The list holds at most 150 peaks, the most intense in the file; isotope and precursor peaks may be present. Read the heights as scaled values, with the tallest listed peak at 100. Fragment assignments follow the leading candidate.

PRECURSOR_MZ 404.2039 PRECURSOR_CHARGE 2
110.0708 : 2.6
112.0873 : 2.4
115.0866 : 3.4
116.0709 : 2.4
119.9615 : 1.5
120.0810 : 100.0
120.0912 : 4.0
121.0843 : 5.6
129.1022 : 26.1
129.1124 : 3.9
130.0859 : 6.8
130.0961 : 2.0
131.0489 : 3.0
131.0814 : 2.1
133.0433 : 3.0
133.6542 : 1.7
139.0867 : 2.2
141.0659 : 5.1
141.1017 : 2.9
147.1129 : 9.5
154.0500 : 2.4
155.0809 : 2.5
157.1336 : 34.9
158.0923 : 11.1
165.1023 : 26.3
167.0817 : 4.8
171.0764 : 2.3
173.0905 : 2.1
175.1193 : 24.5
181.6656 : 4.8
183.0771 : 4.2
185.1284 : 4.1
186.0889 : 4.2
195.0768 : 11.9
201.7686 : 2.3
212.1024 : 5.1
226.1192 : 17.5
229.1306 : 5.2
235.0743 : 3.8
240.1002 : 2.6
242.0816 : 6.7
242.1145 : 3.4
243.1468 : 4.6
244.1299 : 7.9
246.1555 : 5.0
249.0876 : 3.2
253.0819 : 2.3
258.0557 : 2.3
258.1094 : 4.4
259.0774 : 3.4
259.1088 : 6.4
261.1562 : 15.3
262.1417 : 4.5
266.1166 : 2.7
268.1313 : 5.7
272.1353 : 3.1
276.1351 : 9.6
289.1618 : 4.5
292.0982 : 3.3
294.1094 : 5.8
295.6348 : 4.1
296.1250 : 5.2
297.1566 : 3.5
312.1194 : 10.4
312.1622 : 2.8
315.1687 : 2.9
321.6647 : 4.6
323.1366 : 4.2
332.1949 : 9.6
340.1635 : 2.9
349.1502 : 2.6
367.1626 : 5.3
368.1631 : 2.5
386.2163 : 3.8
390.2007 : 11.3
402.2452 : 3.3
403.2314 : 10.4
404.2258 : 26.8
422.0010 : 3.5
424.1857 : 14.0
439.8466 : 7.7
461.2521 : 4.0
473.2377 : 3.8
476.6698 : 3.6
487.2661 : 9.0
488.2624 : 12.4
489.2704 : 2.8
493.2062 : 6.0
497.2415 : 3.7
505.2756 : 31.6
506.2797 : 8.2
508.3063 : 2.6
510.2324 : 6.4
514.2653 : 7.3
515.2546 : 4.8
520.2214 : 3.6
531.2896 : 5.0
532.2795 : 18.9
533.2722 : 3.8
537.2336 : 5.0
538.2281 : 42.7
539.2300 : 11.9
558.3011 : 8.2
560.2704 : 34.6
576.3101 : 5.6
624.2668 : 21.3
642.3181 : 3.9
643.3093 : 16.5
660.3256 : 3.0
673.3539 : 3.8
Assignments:
147.1129	y1
261.1562	y2
332.1949	y3
532.2795	y5
660.3256	y6
276.1351	b2
129.1022	y1-H2O
130.0859	y1-NH3
243.1468	y2-H2O
244.1299	y2-NH3
315.1687	y3-NH3
514.2653	y5-H2O
515.2546	y5-NH3
642.3181	y6-H2O
643.3093	y6-NH3
321.6647	y6-H2O²⁺
259.1088	b2-NH3
120.0810	imm. F
121.0843	imm. F+i
Leading candidate: FQEAANK
Certainty: almost certain
Elemental formula: C35H54N10O12; Monoisotopic mass: 806.3923 Da; Mass error: +1.2 ppm; Matched intensity: 29%; Bonds covered: 5 of 6; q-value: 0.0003; Protein: ESAT-6-like protein EsxB (esxB, P9WNK5); Location: 58-64; Organism: Mycobacterium tuberculosis; Precursor neutral mass: 806.393 Da; Order taken from the database: E3-A4

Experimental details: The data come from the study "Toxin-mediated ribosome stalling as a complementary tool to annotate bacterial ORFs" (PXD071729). Sample from Mycobacterium tuberculosis H37Rv. Cultures induced with anhydrotetracycline 36 h, labelled with azidohomoalanine 12 h; newly synthesized proteins captured on alkyne click-chemistry resin, on-column trypsin digestion; label-free LC-MS/MS on Orbitrap Eclipse. The proteins were cleaved with trypsin. Acquired on Orbitrap Eclipse.